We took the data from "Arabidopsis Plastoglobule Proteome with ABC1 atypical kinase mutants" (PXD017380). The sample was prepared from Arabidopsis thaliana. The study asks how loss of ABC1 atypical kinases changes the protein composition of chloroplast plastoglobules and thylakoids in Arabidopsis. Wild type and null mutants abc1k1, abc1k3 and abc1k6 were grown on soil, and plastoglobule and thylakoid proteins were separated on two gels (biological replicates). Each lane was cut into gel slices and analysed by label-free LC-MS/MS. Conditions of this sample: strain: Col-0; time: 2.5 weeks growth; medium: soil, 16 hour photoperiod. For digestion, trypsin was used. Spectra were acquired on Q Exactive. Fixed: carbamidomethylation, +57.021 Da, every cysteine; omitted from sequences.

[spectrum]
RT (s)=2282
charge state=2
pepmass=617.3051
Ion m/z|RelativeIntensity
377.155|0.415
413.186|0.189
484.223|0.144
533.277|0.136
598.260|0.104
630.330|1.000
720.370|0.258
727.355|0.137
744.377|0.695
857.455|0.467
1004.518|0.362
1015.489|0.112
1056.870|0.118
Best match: DNFLNPWEAK [0.99]
Chemical formula: C57H80N14O17
Theoretical neutral mass: 1232.5826 Da
Precursor error: +10.6 ppm
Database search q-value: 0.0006
Measured neutral mass: 1232.596 Da
Fragment matches: y4 = 533.277, y5 = 630.330, y6 = 744.377, y7 = 857.455, y8 = 1004.518, b3 = 377.155, y6-NH3 = 727.355, int(PWE) = 413.186, int(PWEA) = 484.223